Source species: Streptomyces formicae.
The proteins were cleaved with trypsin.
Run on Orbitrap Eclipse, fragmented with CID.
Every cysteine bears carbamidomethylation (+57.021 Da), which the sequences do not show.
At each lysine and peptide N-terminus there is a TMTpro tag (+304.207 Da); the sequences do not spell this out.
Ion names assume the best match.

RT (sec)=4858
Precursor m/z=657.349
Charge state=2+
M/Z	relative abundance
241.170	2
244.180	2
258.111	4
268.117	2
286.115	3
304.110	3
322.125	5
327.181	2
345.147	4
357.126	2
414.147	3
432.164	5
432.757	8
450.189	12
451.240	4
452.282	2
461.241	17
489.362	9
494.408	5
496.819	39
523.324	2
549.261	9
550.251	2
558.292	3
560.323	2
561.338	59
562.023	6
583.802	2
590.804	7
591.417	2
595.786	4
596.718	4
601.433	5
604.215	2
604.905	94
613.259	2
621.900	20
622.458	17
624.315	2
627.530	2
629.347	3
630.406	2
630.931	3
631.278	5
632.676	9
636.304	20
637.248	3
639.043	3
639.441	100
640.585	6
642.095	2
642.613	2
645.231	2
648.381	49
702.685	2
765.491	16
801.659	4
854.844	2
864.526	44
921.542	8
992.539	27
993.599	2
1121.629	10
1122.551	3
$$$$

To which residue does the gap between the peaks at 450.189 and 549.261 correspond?
Measured gap 99.072 versus residue mass 99.068: a match to valine (V).

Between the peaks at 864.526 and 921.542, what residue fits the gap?
The spacing comes out at 57.016. That corresponds to glycine (G), residue mass 57.021.

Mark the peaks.
  864.526 b5
  450.189 y5
  1121.629 b8
  549.261 y6
  921.542 b6
  322.125 y3
  432.164 y5-H2O
  304.110 y3-H2O
  452.282 b1
  523.324 b2

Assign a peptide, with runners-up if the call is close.
* FAELVGAESS	99%

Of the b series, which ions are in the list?
b1, b2, b5, b6 and b8.

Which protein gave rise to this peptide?
Probable subtilase-type protease inhibitor (sti, A0A291Q0S2), residues 90 to 99.

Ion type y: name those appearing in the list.
y3, y5 and y6.

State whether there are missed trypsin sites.
Zero missed sites.